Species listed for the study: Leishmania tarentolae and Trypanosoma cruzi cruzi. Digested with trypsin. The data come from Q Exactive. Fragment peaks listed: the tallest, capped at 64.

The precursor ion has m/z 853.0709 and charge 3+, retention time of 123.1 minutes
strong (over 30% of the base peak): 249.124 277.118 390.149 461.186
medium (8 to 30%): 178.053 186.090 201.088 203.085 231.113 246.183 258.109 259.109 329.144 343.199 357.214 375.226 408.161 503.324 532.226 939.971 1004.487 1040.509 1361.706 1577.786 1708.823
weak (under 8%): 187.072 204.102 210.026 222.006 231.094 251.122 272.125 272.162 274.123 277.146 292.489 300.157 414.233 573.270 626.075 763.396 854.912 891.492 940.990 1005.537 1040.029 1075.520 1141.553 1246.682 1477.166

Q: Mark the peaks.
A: [(246.183, "y2"), (375.226, "y3"), (503.324, "y4"), (763.396, "y6"), (891.492, "y7"), (1005.537, "y8"), (1246.682, "y10"), (1361.706, "y11"), (1577.786, "y13"), (1708.823, "y14"), (854.912, "y14++"), (939.971, "y16++"), (1004.487, "y17++"), (1040.029, "y18++"), (1075.520, "y19++"), (277.118, "b2"), (408.161, "b3"), (357.214, "y3-H2O"), (259.109, "b2-H2O"), (390.149, "b3-H2O"), (461.186, "b4-H2O"), (532.226, "b5-H2O"), (249.124, "a2"), (187.072, "int(EG)"), (201.088, "int(AE)"), (203.085, "int(MA)"), (258.109, "int(AEG)"), (272.125, "int(AAE)"), (274.123, "int(MAA)"), (300.157, "int(EGI)"), (329.144, "int(AAEG)")]

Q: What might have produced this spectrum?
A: EFMAAEGIMSEDQLNKMEKEVK (confidence 99%)

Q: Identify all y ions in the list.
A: y2, y3, y4, y6, y7, y8, y10, y11, y13, y14, y16, y17, y18 and y19.

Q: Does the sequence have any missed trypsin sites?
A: The sequence shows 2: after K16 and K19.

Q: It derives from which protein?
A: pyruvate dehydrogenase (acetyl-transferring) (LtaPh_1813400, A0A640KF87, Leishmania tarentolae), residues 313 to 334.